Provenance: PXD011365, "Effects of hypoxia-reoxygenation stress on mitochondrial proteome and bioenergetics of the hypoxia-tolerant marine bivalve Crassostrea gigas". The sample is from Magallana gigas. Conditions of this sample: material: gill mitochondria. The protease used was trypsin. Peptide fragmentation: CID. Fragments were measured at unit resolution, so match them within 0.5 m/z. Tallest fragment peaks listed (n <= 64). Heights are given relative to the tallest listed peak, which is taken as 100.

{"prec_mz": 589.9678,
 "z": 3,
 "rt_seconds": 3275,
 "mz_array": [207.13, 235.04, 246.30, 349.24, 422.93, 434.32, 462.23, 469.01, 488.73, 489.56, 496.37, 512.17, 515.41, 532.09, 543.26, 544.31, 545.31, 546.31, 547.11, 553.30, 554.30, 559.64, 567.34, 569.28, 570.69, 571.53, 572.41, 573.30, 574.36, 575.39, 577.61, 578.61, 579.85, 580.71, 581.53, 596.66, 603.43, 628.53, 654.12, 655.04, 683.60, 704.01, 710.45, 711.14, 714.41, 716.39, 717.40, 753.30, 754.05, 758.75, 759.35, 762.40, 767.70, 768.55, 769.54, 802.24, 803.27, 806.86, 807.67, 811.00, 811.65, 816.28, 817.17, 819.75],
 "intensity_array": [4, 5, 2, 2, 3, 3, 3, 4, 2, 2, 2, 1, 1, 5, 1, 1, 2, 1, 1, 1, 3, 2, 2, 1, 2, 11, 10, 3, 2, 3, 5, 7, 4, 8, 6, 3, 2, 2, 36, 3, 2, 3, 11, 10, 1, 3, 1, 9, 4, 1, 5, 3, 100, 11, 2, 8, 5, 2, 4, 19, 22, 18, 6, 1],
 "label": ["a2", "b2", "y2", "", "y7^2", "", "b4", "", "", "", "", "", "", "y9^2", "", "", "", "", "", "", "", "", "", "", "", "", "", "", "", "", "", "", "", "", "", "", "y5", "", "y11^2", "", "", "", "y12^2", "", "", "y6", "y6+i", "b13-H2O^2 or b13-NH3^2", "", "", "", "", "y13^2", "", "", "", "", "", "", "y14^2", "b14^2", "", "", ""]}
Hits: {"FSNIDEAFKINNEVK": 0.99}
Mods: none
Calculated mass: 1766.8839 Da
Precursor error: -1.3 ppm
Share of listed intensity explained: 54%
Bond coverage: 10 of 14
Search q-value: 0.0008
Residues whose order the peaks leave open: D5-E6, A7-F8, N11-E13